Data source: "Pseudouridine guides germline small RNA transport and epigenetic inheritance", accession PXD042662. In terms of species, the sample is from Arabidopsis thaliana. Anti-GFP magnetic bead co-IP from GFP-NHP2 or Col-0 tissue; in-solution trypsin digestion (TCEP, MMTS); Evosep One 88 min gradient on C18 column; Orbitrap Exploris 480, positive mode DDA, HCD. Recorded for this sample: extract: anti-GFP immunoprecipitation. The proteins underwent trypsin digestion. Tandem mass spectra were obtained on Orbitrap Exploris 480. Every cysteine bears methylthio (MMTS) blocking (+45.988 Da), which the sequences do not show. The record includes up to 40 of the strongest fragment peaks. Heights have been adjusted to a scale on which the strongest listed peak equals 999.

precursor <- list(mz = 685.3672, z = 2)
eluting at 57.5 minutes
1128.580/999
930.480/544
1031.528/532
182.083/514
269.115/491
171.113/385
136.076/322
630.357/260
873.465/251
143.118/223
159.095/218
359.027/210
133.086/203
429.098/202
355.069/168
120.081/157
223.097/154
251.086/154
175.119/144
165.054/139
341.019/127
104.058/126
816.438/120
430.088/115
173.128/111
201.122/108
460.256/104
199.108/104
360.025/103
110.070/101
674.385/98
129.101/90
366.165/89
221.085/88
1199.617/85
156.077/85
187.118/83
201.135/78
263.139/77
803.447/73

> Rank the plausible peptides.
GLAPTGGWGLGIDR
Probability correct: 0.99
Other possibilities: nothing close

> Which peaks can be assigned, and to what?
[(143.118, "a2"), (171.113, "b2"), (175.119, "y1"), (199.108, "internal-PT"), (460.256, "y4"), (630.357, "y6"), (816.438, "y7"), (873.465, "y8"), (930.480, "y9"), (1031.528, "y10"), (1128.580, "y11"), (1199.617, "y12")]